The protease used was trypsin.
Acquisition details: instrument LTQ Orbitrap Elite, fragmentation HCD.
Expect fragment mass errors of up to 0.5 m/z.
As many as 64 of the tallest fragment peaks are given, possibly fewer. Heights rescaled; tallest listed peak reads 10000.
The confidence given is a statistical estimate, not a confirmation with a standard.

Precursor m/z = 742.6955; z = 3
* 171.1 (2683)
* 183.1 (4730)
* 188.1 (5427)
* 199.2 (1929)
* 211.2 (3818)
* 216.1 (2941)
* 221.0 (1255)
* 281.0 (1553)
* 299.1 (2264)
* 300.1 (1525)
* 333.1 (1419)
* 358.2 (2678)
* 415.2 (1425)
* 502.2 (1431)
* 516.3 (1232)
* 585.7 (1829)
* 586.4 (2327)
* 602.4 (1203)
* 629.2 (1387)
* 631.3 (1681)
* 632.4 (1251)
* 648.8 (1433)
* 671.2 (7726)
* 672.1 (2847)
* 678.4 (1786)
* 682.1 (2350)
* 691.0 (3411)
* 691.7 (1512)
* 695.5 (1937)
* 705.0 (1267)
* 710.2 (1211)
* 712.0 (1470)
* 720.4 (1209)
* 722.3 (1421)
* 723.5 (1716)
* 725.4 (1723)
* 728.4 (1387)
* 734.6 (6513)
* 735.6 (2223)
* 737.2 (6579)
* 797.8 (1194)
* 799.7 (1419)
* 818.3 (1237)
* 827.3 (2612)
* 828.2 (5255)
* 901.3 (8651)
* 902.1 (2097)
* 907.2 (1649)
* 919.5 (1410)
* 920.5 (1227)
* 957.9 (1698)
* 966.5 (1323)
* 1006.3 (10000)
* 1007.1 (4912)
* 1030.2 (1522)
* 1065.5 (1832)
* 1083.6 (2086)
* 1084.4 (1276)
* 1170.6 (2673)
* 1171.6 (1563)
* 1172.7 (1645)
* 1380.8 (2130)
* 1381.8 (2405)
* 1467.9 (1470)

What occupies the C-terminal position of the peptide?
K = lysine.

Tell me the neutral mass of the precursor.
Evaluating 3 × (m/z − 1.00728) gives 2225.065 Da.

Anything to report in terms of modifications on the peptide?
No, none to report.

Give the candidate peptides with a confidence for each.
NTPIFWSPLSGDDTSFKADK (high)

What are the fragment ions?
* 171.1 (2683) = unassigned
* 183.1 (4730) = unassigned
* 188.1 (5427) = a2
* 199.2 (1929) = b2-NH3
* 211.2 (3818) = unassigned
* 216.1 (2941) = b2
* 221.0 (1255) = unassigned
* 281.0 (1553) = unassigned
* 299.1 (2264) = unassigned
* 300.1 (1525) = unassigned
* 333.1 (1419) = y3
* 358.2 (2678) = unassigned
* 415.2 (1425) = unassigned
* 502.2 (1431) = unassigned
* 516.3 (1232) = unassigned
* 585.7 (1829) = y11++
* 586.4 (2327) = unassigned
* 602.4 (1203) = unassigned
* 629.2 (1387) = unassigned
* 631.3 (1681) = unassigned
* 632.4 (1251) = unassigned
* 648.8 (1433) = unassigned
* 671.2 (7726) = y18+++
* 672.1 (2847) = unassigned
* 678.4 (1786) = y6-NH3
* 682.1 (2350) = y13-H2O++
* 691.0 (3411) = y13++
* 691.7 (1512) = unassigned
* 695.5 (1937) = y6
* 705.0 (1267) = y19+++
* 710.2 (1211) = unassigned
* 712.0 (1470) = unassigned
* 720.4 (1209) = unassigned
* 722.3 (1421) = unassigned
* 723.5 (1716) = unassigned
* 725.4 (1723) = unassigned
* 728.4 (1387) = unassigned
* 734.6 (6513) = y14++
* 735.6 (2223) = unassigned
* 737.2 (6579) = precursor-H2O+++
* 797.8 (1194) = unassigned
* 799.7 (1419) = unassigned
* 818.3 (1237) = unassigned
* 827.3 (2612) = y15++
* 828.2 (5255) = unassigned
* 901.3 (8651) = y16++
* 902.1 (2097) = unassigned
* 907.2 (1649) = unassigned
* 919.5 (1410) = unassigned
* 920.5 (1227) = unassigned
* 957.9 (1698) = y17++
* 966.5 (1323) = unassigned
* 1006.3 (10000) = y18++
* 1007.1 (4912) = unassigned
* 1030.2 (1522) = unassigned
* 1065.5 (1832) = unassigned
* 1083.6 (2086) = y10
* 1084.4 (1276) = y10 isotope
* 1170.6 (2673) = y11
* 1171.6 (1563) = y11 isotope
* 1172.7 (1645) = unassigned
* 1380.8 (2130) = y13
* 1381.8 (2405) = unassigned
* 1467.9 (1470) = y14

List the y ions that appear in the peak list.
y3, y6, y10, y11, y13, y14, y15, y16, y17, y18 and y19.

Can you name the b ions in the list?
b2.

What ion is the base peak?
It is y18++ at m/z 1006.3: the last 18 residues (PIFWSPLSGDDTSFKADK), charge 2+.